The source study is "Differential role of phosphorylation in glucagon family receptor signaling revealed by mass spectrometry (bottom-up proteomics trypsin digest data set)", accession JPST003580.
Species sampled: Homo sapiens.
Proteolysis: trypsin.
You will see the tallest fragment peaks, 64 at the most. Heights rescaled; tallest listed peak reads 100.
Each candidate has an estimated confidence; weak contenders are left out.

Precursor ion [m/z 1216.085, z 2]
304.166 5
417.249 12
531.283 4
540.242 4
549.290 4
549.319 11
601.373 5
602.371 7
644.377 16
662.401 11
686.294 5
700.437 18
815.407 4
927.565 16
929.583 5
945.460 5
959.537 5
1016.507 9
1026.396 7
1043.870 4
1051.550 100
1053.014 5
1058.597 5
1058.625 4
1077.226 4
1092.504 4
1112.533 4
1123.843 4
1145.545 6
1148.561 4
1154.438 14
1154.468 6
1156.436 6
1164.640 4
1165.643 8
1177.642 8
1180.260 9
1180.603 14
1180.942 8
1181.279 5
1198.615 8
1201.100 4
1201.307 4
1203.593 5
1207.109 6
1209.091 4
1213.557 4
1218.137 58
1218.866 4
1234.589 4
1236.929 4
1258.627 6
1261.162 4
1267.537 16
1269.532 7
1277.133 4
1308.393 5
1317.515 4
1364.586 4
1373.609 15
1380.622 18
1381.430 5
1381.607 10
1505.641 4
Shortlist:
- (cam)-VFIMDSC(cam)DELIPEYLNFIR [40%]
Precursor neutral mass: 2430.155 Da
Fragment assignments:
304.166 5 b(2)
417.249 12 b(3)
531.283 4 ?
540.242 4 ?
549.290 4 ?
549.319 11 y(4)
601.373 5 ?
602.371 7 ?
644.377 16 ?
662.401 11 y(5)
686.294 5 ?
700.437 18 ?
815.407 4 ?
927.565 16 ?
929.583 5 ?
945.460 5 ?
959.537 5 ?
1016.507 9 ?
1026.396 7 ?
1043.870 4 ?
1051.550 100 y(8)
1053.014 5 ?
1058.597 5 ?
1058.625 4 ?
1077.226 4 ?
1092.504 4 ?
1112.533 4 ?
1123.843 4 ?
1145.545 6 ?
1148.561 4 ?
1154.438 14 b(9)
1154.468 6 ?
1156.436 6 ?
1164.640 4 y(9)
1165.643 8 ?
1177.642 8 ?
1180.260 9 ?
1180.603 14 ?
1180.942 8 ?
1181.279 5 ?
1198.615 8 ?
1201.100 4 ?
1201.307 4 ?
1203.593 5 ?
1207.109 6 ?
1209.091 4 ?
1213.557 4 ?
1218.137 58 ?
1218.866 4 ?
1234.589 4 ?
1236.929 4 ?
1258.627 6 ?
1261.162 4 ?
1267.537 16 b(10)
1269.532 7 ?
1277.133 4 ?
1308.393 5 ?
1317.515 4 ?
1364.586 4 ?
1373.609 15 ?
1380.622 18 b(11)
1381.430 5 ?
1381.607 10 ?
1505.641 4 ?